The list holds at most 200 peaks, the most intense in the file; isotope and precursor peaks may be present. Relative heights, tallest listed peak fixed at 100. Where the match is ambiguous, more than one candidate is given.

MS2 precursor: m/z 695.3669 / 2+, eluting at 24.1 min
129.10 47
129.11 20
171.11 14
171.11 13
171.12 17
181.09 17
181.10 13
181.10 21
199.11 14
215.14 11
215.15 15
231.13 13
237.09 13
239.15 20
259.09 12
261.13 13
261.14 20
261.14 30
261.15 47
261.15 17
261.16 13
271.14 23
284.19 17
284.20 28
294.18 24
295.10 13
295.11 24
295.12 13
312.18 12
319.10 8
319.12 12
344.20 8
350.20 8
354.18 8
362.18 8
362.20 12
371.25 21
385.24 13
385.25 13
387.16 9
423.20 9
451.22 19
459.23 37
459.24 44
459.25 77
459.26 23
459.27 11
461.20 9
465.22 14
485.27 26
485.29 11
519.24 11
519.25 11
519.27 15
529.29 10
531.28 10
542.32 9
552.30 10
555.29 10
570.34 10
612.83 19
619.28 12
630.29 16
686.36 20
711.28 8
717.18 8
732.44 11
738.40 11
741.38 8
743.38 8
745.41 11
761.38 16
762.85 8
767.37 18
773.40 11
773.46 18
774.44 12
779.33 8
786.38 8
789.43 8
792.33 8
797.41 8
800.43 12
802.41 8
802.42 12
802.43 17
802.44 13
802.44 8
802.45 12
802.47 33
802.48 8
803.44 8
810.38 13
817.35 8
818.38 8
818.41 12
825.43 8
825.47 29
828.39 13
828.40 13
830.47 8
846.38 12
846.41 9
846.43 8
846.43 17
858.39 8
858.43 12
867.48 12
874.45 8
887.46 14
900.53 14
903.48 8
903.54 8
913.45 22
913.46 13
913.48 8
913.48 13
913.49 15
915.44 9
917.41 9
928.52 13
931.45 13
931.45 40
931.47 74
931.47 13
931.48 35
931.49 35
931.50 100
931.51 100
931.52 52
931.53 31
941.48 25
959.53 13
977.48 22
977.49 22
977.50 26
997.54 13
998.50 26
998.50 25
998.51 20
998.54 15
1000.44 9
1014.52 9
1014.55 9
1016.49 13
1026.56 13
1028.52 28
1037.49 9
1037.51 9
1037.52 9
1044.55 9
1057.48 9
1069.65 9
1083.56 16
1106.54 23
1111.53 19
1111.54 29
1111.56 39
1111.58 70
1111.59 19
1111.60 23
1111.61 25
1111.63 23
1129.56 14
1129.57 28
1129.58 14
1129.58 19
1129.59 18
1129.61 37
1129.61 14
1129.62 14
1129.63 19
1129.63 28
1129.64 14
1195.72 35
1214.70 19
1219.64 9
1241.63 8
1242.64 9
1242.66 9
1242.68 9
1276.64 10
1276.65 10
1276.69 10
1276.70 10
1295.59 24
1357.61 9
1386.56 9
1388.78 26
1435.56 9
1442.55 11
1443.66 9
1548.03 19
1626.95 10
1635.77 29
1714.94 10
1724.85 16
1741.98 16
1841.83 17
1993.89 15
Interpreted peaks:
| m/z | ion |
|---|---|
| 261.15 | y2 |
| 362.20 | y3 |
| 459.25 | y4 |
| 977.49 | y9 |
| 1106.54 | y10 |
| 1219.64 | y11 |
| 1276.65 | y12 |
| 171.11 | b2 |
| 284.20 | b3 |
| 802.44 | b8 |
| 931.49 | b9 |
| 1028.52 | b10 |
| 1129.59 | b11 |
| 1242.68 | b12 |
| 913.49 | b9-H2O |
| 1111.58 | b11-H2O |
| 612.83 | b12-H2O++ |
| 686.36 | prec-H2O++ |
Best candidate: IGLEGKGFEPTLE 0.99
Mass error: +0.4 ppm
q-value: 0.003
Protein: Apolipoprotein B-100 (APOB, P04114)
Species: Homo sapiens
Observed mass: 1388.719 Da
Order not shown by the fragments: G5-F8

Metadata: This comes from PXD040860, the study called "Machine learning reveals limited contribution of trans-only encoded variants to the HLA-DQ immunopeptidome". Organism of origin: Homo sapiens. Recorded for this sample: run type: fraction series; strain: IHW09031; material: HLA-homozygous B lymphoblastoid cells; medium: RPMI with 15% fetal bovine serum and sodium pyruvate; extract: HLA-DQ-bound peptides (SPVL3 antibody affinity eluate); fraction: RP-HPLC fraction 22. Protease treatment was omitted before the peptides were measured. The experiment used TripleTOF 5600 as its mass spectrometer.